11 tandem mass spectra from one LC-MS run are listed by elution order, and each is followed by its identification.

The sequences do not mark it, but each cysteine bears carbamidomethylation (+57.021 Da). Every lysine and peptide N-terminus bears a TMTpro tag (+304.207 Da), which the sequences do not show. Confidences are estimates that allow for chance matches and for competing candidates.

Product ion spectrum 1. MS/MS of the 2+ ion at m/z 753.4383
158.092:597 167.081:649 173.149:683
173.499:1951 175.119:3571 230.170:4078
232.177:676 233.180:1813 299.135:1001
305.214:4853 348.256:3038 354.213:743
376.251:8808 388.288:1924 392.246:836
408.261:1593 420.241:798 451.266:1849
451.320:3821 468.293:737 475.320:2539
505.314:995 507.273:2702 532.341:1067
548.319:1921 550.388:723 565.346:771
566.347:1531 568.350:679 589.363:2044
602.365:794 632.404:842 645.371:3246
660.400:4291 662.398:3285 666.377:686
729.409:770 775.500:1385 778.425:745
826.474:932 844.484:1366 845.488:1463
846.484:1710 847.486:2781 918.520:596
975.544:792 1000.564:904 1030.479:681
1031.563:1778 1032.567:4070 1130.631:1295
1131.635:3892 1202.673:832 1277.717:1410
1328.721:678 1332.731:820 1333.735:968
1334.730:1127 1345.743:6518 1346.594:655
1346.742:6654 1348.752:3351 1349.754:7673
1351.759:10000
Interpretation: AVGGAPSPPPPVR (almost certain)
Labelled peaks: y1-NH3+ 158.092, y1+ 175.119, intact tag 305.214, a1+ 348.256, y3-NH3+ 354.213, b1+ 376.251, y4-NH3+ 451.266, y4+ 468.293, b2+ 475.320, b3+ 532.341, y5-NH3+ 548.319, y5+ 565.346, b4+ 589.363, a5+ 632.404, y6-NH3+ 645.371, b5+ 660.400, y6+ 662.398, b7-H2O+ 826.474, b7+ 844.484, b7+ 13C 845.488, y8+ 846.484, y11+ 1031.563, y12+ 1130.631

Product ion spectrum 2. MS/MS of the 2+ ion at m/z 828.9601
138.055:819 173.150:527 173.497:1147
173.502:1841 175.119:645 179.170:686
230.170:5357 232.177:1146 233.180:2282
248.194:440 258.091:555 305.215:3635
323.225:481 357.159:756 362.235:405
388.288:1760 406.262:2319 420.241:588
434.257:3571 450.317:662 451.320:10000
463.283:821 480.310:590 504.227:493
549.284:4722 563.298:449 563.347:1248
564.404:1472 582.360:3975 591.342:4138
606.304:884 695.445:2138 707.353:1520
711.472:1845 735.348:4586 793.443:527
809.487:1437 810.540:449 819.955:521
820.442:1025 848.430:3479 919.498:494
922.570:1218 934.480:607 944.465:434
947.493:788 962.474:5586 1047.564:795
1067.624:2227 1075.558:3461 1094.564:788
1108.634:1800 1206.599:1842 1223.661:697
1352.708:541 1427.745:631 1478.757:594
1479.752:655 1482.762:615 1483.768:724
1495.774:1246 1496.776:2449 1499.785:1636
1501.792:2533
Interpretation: EDGELNLMK (almost certain)
Labelled peaks: intact tag 305.215, a1+ 406.262, b1+ 434.257, y1+ 451.320, b2+ 549.284, y2+ 582.360, b3+ 606.304, y3+ 695.445, a4+ 707.353, b4+ 735.348, y4+ 809.487, p-H2O++ 819.955, p-NH3++ 820.442, b5+ 848.430, y5+ 922.570, a6+ 934.480, b6-H2O+ 944.465, b6+ 962.474, a7+ 1047.564, b7+ 1075.558, y7+ 1108.634, b8+ 1206.599, y8+ 1223.661

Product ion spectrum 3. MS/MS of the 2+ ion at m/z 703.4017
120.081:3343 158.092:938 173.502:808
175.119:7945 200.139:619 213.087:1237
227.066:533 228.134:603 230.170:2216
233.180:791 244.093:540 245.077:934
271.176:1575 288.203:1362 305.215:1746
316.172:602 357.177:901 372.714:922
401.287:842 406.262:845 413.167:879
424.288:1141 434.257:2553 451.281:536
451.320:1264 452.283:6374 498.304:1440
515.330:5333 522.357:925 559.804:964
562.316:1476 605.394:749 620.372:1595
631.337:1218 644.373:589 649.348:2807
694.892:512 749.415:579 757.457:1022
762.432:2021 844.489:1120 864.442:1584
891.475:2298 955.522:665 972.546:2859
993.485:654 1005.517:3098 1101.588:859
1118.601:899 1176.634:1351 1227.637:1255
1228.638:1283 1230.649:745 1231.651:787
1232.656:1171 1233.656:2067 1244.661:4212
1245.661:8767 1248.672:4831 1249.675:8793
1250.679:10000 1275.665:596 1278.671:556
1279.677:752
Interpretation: EQSLENLIR (almost certain)
Labelled peaks: y1-NH3+ 158.092, y1+ 175.119, y2-NH3+ 271.176, y2+ 288.203, intact tag 305.215, int. LEN 357.177, y3+ 401.287, a1+ 406.262, b1+ 434.257, y4-NH3+ 498.304, y4+ 515.330, b2+ 562.316, b3-H2O+ 631.337, y5+ 644.373, b3+ 649.348, p-NH3++ 694.892, y6+ 757.457, b4+ 762.432, y7+ 844.489, b5+ 891.475, y8-NH3+ 955.522, y8+ 972.546, b6+ 1005.517, b7+ 1118.601

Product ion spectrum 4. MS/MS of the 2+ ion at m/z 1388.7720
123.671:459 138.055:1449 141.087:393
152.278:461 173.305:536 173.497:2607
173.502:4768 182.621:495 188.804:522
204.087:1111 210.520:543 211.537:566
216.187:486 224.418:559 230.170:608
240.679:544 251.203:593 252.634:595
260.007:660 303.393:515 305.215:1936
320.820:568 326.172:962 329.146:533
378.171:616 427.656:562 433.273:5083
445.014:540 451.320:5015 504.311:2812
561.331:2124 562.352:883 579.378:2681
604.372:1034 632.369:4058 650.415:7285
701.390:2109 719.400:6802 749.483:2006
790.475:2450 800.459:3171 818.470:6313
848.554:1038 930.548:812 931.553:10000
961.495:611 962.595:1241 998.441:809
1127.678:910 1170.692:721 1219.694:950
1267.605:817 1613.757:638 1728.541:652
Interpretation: QAGASVLPVETEAQENVVAQK (almost certain)
Labelled peaks: intact tag 305.215, int. PVE 326.172, int. EAQ 329.146, b1+ 433.273, y1+ 451.320, b2+ 504.311, b3+ 561.331, y2-NH3+ 562.352, y2+ 579.378, a4+ 604.372, b4+ 632.369, y3+ 650.415, b5-H2O+ 701.390, b5+ 719.400, y4+ 749.483, a6+ 790.475, b6-H2O+ 800.459, b6+ 818.470, y5+ 848.554, b7+ 931.553, y6+ 962.595, b9+ 1127.678, y8+ 1219.694

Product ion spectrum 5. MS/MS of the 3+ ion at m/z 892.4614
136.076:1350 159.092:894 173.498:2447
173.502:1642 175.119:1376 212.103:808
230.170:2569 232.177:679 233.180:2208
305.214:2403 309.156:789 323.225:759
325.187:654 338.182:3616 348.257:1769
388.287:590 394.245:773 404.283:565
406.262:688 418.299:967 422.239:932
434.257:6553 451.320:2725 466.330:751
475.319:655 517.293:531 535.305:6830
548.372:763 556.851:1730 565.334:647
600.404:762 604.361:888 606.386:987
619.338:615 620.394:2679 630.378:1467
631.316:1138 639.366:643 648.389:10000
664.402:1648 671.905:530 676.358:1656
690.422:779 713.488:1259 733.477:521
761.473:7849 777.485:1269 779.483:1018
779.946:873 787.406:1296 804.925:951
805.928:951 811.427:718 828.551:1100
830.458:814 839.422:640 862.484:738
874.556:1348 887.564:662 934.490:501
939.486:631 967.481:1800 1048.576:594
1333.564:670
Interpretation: KFVEVMSEYNATQSDYR (highly likely)
Labelled peaks: immonium Y 136.076, y1+ 175.119, intact tag 305.214, y2+ 338.182, b4++ 556.851, b5++ 606.386, b6++ 671.905, b8++ 779.946, y11+ 1333.564

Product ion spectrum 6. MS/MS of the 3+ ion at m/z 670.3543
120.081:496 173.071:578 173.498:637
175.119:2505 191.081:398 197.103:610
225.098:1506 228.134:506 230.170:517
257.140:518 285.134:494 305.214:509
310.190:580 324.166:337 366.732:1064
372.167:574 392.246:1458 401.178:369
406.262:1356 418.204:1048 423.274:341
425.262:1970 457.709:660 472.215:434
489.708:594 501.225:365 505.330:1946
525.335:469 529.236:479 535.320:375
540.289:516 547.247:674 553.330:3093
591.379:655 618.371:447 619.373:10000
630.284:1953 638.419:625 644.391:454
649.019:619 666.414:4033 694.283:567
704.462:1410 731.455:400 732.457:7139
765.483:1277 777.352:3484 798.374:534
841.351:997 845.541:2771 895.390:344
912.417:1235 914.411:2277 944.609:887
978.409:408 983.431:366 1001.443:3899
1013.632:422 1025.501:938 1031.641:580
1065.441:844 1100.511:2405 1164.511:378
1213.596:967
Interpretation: SLNLLVSHFM[Oxidation]ENER (almost certain)
Labelled peaks: immonium F 120.081, y1+ 175.119, int. SH-CO 197.103, int. SH 225.098, int. LN 228.134, int. HF-CO 257.140, int. HF 285.134, intact tag 305.214, int. VSH 324.166, int. SHF 372.167, b1+ 392.246, y3-NH3+ 401.178, y3+ 418.204, y7-CH4SO++ 457.709, y7++ 489.708, b2+ 505.330, y4-H2O+ 529.236, y4+ 547.247, a3+ 591.379, b3+ 619.373, y5-CH4SO+ 630.284, p-CH4SO+++ 649.019, y5+ 694.283, a4+ 704.462, b4+ 732.457, y6-CH4SO+ 777.352, y6+ 841.351, b5+ 845.541, y7-CH4SO+ 914.411, b6+ 944.609, y7+ 978.409, y8-CH4SO+ 1001.443, b7-H2O+ 1013.632, b7+ 1031.641, y8+ 1065.441, y9-CH4SO+ 1100.511, y9+ 1164.511, y10-CH4SO+ 1213.596

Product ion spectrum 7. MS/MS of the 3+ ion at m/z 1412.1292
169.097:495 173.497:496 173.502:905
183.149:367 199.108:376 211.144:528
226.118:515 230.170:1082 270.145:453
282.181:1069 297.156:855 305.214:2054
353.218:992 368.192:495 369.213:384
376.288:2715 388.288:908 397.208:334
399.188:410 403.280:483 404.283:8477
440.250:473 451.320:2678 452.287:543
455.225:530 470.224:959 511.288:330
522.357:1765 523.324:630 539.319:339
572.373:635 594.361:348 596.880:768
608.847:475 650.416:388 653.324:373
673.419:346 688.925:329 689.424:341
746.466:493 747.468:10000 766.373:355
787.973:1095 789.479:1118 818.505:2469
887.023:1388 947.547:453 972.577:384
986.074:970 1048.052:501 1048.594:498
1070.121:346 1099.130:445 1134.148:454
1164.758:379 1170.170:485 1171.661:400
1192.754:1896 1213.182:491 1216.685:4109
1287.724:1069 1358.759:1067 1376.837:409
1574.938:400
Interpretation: VPATSKPSPTPTPTPAGAASPLAAVAAPATEAPQAK (almost certain)
Labelled peaks: int. PA 169.097, int. PL-CO 183.149, int. PT 199.108, int. PL 211.144, int. PQ 226.118, int. PAT 270.145, int. PLA 282.181, int. APQ 297.156, intact tag 305.214, int. PLAA 353.218, int. APQA 368.192, int. ASPL 369.213, a1+ 376.288, int. PTPT 397.208, int. PATE 399.188, b1+ 404.283, y1+ 451.320, int. PLAAV 452.287, int. PAGAAS 455.225, int. PATEA 470.224, y2+ 522.357, int. PLAAVA 523.324, b3+ 572.373, b6++ 596.880, y9++ 608.847, y3+ 650.416, b4+ 673.419, b8++ 688.925, b8++ 13C 689.424, y4+ 747.468, b10++ 787.973, int. PATSK 789.479, y5+ 818.505, b12++ 887.023, y6+ 947.547, b14++ 986.074, y7+ 1048.594, b16++ 1070.121, b18++ 1134.148, a6+ 1164.758, b6+ 1192.754, b20++ 1213.182, y9+ 1216.685, y10+ 1287.724, y11+ 1358.759, b8+ 1376.837, b10+ 1574.938

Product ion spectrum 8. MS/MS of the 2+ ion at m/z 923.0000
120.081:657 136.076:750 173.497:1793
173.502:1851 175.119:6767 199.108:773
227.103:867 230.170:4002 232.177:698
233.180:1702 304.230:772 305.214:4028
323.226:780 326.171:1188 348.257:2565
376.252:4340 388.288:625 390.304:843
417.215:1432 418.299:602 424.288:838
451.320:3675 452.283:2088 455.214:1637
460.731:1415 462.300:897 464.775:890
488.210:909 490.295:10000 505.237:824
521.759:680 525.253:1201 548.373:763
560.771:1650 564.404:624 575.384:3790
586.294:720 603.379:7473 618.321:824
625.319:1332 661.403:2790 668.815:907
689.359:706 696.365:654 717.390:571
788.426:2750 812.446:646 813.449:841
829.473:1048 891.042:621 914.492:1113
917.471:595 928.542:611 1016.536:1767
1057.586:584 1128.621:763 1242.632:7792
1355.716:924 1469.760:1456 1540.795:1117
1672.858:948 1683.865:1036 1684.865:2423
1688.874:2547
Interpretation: ANIPEVEAVLNTDR (highly likely)
Labelled peaks: y1+ 175.119, int. PE-CO 199.108, int. PE 227.103, intact tag 305.214, int. PEV 326.171, a1+ 348.257, b1+ 376.252, int. PEVE 455.214, a2+ 462.300, y4-NH3+ 488.210, b2+ 490.295, y4+ 505.237, a3+ 575.384, b3+ 603.379, y5+ 618.321, int. PEVEAV 625.319, y6+ 717.390, y7+ 788.426, b5-NH3+ 812.446, b5+ 829.473, p-NH3++ 914.492, y8+ 917.471, b6+ 928.542, y9+ 1016.536, b7+ 1057.586, b8+ 1128.621, y11+ 1242.632, y12+ 1355.716, y13+ 1469.760

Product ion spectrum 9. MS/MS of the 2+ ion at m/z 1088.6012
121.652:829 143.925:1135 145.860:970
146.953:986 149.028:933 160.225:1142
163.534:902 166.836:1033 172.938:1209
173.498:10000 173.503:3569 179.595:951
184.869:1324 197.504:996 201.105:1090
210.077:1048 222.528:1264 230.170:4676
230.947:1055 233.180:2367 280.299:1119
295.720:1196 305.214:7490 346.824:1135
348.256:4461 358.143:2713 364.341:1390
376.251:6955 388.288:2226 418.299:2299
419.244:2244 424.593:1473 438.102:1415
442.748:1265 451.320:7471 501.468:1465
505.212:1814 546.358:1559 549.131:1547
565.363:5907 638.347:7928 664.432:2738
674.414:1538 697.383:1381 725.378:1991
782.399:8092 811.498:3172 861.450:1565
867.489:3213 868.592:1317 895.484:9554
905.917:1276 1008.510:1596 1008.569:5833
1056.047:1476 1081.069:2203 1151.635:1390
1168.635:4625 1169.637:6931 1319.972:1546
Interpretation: AFDSGIIPMEFVNK (almost certain)
Labelled peaks: intact tag 305.214, a1+ 348.256, int. PME 358.143, b1+ 376.251, y1+ 451.320, int. PMEF 505.212, y2+ 565.363, b3+ 638.347, y3+ 664.432, a4+ 697.383, b4+ 725.378, b5+ 782.399, y4+ 811.498, a6+ 867.489, b6+ 895.484, b7+ 1008.569, y7+ 1168.635

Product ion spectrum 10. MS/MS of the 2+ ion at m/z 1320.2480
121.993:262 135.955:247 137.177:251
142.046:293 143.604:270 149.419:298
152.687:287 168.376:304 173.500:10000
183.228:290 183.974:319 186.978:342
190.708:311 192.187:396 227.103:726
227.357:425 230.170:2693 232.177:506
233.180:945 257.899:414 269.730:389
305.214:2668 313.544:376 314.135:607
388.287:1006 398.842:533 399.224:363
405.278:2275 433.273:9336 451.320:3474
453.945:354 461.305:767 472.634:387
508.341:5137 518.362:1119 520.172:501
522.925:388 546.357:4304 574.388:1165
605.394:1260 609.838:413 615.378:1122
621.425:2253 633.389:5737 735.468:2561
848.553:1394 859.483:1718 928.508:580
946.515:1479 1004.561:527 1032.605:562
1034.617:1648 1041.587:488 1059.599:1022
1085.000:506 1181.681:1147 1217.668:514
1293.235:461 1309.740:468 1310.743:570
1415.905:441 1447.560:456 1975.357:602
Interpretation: QLSPESLGTLQFGELNLGK (almost certain)
Labelled peaks: int. PE 227.103, intact tag 305.214, int. SPE 314.135, a1+ 405.278, b1+ 433.273, y1+ 451.320, y2+ 508.341, a2+ 518.362, b2+ 546.357, a3+ 605.394, b3-H2O+ 615.378, y3+ 621.425, b3+ 633.389, y4+ 735.468, y5+ 848.553, b5+ 859.483, b6-H2O+ 928.508, b6+ 946.515, y7+ 1034.617, b7-H2O+ 1041.587, b7+ 1059.599, y8+ 1181.681, b9+ 1217.668, y9+ 1309.740, y9+ 13C 1310.743

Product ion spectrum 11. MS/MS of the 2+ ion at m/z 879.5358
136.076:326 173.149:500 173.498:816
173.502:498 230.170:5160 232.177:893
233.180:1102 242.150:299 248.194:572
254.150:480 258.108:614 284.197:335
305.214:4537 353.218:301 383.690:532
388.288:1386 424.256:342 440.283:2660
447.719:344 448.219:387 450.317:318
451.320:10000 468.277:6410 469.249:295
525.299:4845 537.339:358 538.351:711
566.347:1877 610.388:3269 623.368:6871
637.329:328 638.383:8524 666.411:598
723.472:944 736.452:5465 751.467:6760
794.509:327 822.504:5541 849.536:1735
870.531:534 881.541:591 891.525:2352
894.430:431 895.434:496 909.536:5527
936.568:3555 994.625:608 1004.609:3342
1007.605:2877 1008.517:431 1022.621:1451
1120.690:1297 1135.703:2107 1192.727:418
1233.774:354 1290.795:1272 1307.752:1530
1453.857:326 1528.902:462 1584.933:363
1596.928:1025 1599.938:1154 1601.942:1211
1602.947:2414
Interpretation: YGLLASILGDK (almost certain)
Labelled peaks: immonium Y 136.076, int. GLL 284.197, intact tag 305.214, a1+ 440.283, y1+ 451.320, b1+ 468.277, b2+ 525.299, y2+ 566.347, a3+ 610.388, y3+ 623.368, b3+ 638.383, a4+ 723.472, y4+ 736.452, b4+ 751.467, a5+ 794.509, b5+ 822.504, y5+ 849.536, p-H2O++ 870.531, a6+ 881.541, b6-H2O+ 891.525, b6+ 909.536, y6+ 936.568, a7+ 994.625, b7-H2O+ 1004.609, y7+ 1007.605, b7+ 1022.621, y8+ 1120.690, b8+ 1135.703, b9+ 1192.727, y9+ 1233.774, y10+ 1290.795, b10+ 1307.752

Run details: Sample organism: Rattus norvegicus. Experimental condition: material: whole brain. Proteins were digested with trypsin. Instrument = Orbitrap Fusion; fragmentation = HCD.